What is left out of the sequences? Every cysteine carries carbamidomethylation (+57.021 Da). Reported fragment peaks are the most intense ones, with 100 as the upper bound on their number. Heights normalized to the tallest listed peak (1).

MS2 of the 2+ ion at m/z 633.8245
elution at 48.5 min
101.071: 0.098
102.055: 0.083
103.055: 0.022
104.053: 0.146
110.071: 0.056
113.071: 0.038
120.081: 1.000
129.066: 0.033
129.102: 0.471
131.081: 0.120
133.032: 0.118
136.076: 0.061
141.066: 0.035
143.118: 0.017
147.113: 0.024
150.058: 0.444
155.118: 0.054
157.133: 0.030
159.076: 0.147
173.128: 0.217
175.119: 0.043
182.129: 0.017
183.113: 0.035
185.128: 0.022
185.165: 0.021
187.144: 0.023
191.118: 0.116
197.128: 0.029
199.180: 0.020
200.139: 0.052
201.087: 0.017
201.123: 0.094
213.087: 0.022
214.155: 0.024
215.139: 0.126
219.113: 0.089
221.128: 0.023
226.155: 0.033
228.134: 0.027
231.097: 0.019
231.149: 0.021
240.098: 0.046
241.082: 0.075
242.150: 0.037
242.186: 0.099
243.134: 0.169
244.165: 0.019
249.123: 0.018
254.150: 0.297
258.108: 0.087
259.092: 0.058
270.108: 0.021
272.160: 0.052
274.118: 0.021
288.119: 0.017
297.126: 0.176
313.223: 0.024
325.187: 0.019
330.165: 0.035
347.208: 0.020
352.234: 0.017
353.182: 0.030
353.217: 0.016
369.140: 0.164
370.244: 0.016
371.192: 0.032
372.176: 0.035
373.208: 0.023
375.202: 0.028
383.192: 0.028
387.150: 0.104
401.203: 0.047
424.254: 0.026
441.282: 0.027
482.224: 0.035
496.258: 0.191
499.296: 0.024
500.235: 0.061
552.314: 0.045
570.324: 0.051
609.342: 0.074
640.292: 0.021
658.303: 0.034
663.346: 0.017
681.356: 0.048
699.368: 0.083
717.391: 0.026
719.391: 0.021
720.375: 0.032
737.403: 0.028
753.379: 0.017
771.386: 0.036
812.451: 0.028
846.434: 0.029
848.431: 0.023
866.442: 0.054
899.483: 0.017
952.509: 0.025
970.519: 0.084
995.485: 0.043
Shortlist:
- ASIEEQLKAFM (confidence 99%)
PTMs: none
Precursor error: +1.5 ppm
Explained intensity: 74%
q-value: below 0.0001
Protein match: PTS system, lactose/cellobiose specific IIB subunit (VSAL_II0823, B6ES91)
Protein positions: 79-89
Neutral mass: 1265.634 Da
Residues whose order the peaks leave open: A1-S2
Assignments: imm Q 101.07; imm E 102.06; imm M 104.05; imm F 120.08; a2+ 131.08; b2-H2O+ 141.07; y1+ 150.06; b2+ 159.08; internal SI-CO 173.13; internal SI-H2O 183.11; internal AF-CO 191.12; internal KA 200.14; internal SI 201.12; internal QL-CO 214.16; internal IE-CO 215.14; internal AF 219.11; internal EE-CO 231.10; internal EQ-H2O 240.10; internal EE-H2O 241.08; internal QL 242.15; internal LK 242.19; internal IE 243.13; a3+ 244.17; b3-H2O+ 254.15; internal EQ 258.11; internal EE 259.09; b3+ 272.16; y2+ 297.13; internal LKA 313.22; internal SIE 330.17; internal KAF 347.21; internal EQL-H2O 353.18; internal EEQ-H2O 369.14; internal QLK 370.24; internal EQL 371.19; internal IEE 372.18; a4+ 373.21; b4-H2O+ 383.19; internal EEQ 387.15; b4+ 401.20; internal QLKA 441.28; y4+ 496.26; internal IEEQ 500.24; y5+ 609.34; b6-H2O+ 640.29; b6+ 658.30; y6-NH3+ 720.38; y6+ 737.40; b7-H2O+ 753.38; b7+ 771.39; y7-H2O+ 848.43; y7+ 866.44; b8+ 899.48; b9-H2O+ 952.51; b9+ 970.52; y8+ 995.49

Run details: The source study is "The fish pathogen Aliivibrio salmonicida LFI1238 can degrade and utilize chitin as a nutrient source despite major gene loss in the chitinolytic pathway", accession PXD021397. Sampled organism(s): Aliivibrio salmonicida LFI1238. Sample details: strain: LFI1238; medium: minimal medium with 1% beta-chitin as sole carbon source; time: mid-exponential phase. Protease for the digest: trypsin. MS/MS on Q Exactive, fragmentation by HCD.